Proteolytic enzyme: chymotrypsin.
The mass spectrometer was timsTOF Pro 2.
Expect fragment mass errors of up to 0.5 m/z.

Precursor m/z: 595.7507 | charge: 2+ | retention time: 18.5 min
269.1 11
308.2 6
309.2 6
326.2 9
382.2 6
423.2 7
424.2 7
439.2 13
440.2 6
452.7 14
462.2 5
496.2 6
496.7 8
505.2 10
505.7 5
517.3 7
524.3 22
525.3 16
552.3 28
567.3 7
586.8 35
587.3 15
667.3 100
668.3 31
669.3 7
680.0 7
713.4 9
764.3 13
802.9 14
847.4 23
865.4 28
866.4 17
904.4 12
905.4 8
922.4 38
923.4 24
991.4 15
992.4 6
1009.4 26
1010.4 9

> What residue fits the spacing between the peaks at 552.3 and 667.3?
Between the peaks lies a gap of 115.0, matching aspartate (D), for which the residue mass is 115.0.

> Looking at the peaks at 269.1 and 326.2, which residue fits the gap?
Observed 57.1, residue mass 57.0, matched to glycine (G).

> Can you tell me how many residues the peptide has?
Residue count: 11.

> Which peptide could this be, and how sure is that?
* DEHGIDPTGSY	0.99

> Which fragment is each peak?
269.1 (y2+); 308.2 (y3-H2O+); 326.2 (y3+); 382.2 (b3+); 439.2 (b4+); 505.2 (b10++); 524.3 (y5+); 552.3 (b5+); 586.8 (precursor-H2O++); 667.3 (b6+); 668.3 (b6+ 13C); 764.3 (b7+); 847.4 (b8-H2O+); 865.4 (b8+); 866.4 (b8+ 13C); 904.4 (b9-H2O+); 922.4 (b9+); 923.4 (b9+ 13C); 991.4 (b10-H2O+); 992.4 (b10-H2O+ 13C); 1009.4 (b10+); 1010.4 (b10+ 13C)

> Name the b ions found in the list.
b3, b4, b5, b6, b7, b8, b9 and b10.

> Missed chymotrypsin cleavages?
No missed cleavages.

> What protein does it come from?
Tubulin beta-2A chain (TUBB2A, Q13885), residues 26 to 36 (not unique: other genes encoding it, 1).

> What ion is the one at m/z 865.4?
m/z 865.4 is identified as b8+, representing the first 8 residues (DEHGIDPT), charge 1+.